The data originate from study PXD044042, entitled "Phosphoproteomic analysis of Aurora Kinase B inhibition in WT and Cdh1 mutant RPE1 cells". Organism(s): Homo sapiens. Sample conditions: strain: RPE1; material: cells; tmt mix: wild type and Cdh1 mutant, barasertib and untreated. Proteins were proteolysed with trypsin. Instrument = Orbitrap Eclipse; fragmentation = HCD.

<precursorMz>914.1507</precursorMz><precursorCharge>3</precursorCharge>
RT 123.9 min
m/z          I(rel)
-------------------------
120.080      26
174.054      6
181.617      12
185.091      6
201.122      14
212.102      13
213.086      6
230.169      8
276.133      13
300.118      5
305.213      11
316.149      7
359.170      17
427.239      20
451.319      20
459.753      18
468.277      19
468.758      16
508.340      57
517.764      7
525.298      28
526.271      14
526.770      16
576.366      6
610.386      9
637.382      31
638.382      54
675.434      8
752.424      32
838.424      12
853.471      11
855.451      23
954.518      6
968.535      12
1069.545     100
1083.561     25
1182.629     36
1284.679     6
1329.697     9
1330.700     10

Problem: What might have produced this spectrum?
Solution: (tmtpro)-YGINTTDIFQTVDLW(diox)EGK(tmtpro) 0.90

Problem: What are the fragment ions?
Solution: imm F 120.080 | internal TV 201.122 | internal FQ 276.133 | cleaved tag 305.213 | internal TVD 316.149 | y1 451.319 | b1 468.277 | y2 508.340 | b2 525.298 | a3 610.386 | y3 637.382 | b3 638.382 | b4 752.424 | y4-NH3 838.424 | b5 853.471 | y4 855.451 | b6 954.518 | y5 968.535 | b7 1069.545 | y6 1083.561 | b8 1182.629 | b9 1329.697 | b9 isotope 1330.700